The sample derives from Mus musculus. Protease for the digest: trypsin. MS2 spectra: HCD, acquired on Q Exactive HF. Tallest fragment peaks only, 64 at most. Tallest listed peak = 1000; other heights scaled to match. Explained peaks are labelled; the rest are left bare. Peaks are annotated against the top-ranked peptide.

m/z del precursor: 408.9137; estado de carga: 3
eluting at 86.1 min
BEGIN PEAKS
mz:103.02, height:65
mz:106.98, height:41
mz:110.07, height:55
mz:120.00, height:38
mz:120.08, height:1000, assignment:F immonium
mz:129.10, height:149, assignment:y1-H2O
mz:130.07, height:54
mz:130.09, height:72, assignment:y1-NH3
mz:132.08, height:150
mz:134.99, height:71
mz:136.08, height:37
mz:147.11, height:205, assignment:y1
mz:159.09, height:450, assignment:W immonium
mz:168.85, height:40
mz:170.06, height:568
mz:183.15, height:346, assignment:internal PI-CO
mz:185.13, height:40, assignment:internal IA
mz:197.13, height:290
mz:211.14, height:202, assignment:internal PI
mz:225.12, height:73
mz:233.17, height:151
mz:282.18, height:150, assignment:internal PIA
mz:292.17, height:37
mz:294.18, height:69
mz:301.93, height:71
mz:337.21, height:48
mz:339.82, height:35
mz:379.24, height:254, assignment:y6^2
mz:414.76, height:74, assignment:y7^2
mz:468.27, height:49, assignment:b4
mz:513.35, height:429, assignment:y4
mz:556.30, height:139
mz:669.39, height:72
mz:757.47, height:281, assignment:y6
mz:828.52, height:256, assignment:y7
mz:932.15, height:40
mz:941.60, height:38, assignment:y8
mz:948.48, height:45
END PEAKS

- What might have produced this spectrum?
  WPIAPFPRLK (almost certain)

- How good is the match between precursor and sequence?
  theoretical_mz=408.9132; error=+1.1 ppm.

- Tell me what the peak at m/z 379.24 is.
  At m/z 379.24: y6^2, corresponding to the last 6 residues (PFPRLK), charge 2+.